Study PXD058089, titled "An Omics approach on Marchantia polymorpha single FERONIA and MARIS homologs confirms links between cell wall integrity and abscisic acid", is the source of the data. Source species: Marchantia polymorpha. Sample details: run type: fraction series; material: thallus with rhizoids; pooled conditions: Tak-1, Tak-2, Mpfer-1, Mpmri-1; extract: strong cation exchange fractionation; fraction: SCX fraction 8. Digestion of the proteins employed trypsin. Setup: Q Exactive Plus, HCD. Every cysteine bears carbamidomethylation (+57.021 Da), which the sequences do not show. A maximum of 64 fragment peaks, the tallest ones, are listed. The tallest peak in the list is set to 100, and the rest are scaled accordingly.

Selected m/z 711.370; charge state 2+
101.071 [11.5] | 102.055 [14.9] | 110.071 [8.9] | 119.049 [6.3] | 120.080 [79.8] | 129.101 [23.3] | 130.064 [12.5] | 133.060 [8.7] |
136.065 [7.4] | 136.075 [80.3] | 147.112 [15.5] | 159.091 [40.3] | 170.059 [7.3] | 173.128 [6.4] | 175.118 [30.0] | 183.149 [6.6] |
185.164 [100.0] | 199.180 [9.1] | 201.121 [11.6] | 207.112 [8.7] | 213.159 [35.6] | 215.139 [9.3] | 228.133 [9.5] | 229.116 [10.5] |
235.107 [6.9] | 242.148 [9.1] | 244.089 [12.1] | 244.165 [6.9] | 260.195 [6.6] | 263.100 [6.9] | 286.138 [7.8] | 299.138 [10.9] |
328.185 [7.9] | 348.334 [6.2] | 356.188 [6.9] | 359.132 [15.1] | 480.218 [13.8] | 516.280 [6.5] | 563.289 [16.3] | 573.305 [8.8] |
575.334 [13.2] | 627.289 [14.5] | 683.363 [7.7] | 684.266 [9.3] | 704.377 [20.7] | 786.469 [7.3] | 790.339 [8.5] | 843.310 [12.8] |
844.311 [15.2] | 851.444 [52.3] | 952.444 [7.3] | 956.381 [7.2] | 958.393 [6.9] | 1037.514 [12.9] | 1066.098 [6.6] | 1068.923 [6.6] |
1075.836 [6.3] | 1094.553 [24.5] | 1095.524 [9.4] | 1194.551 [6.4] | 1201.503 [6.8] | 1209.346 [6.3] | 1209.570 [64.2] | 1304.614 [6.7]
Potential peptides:
1) VLDGWFESDILK (0.99)
Modifications: none
Theoretical neutral mass: 1420.7238 Da
Bonds covered: 8 of 11
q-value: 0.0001
Precursor neutral mass: 1420.725 Da
Residues whose order the peaks leave open: V1-L2, S8-I10
Marked peaks:
101.071 [11.5] (?) | 102.055 [14.9] (Imm-E) | 110.071 [8.9] (?) | 119.049 [6.3] (?) | 120.080 [79.8] (Imm-F) | 129.101 [23.3] (y1-H2O) | 130.064 [12.5] (?) | 133.060 [8.7] (?) |
136.065 [7.4] (?) | 136.075 [80.3] (?) | 147.112 [15.5] (y1) | 159.091 [40.3] (Imm-W) | 170.059 [7.3] (?) | 173.128 [6.4] (?) | 175.118 [30.0] (?) | 183.149 [6.6] (?) |
185.164 [100.0] (a2) | 199.180 [9.1] (?) | 201.121 [11.6] (internal LD-CO) | 207.112 [8.7] (?) | 213.159 [35.6] (b2) | 215.139 [9.3] (?) | 228.133 [9.5] (?) | 229.116 [10.5] (internal LD) |
235.107 [6.9] (?) | 242.148 [9.1] (?) | 244.089 [12.1] (?) | 244.165 [6.9] (?) | 260.195 [6.6] (y2) | 263.100 [6.9] (?) | 286.138 [7.8] (internal LDG) | 299.138 [10.9] (?) |
328.185 [7.9] (b3) | 348.334 [6.2] (?) | 356.188 [6.9] (?) | 359.132 [15.1] (internal DGW) | 480.218 [13.8] (?) | 516.280 [6.5] (?) | 563.289 [16.3] (?) | 573.305 [8.8] (?) |
575.334 [13.2] (y5) | 627.289 [14.5] (?) | 683.363 [7.7] (?) | 684.266 [9.3] (?) | 704.377 [20.7] (y6) | 786.469 [7.3] (?) | 790.339 [8.5] (?) | 843.310 [12.8] (?) |
844.311 [15.2] (?) | 851.444 [52.3] (y7) | 952.444 [7.3] (?) | 956.381 [7.2] (?) | 958.393 [6.9] (?) | 1037.514 [12.9] (y8) | 1066.098 [6.6] (?) | 1068.923 [6.6] (?) |
1075.836 [6.3] (?) | 1094.553 [24.5] (y9) | 1095.524 [9.4] (?) | 1194.551 [6.4] (?) | 1201.503 [6.8] (?) | 1209.346 [6.3] (?) | 1209.570 [64.2] (y10) | 1304.614 [6.7] (?)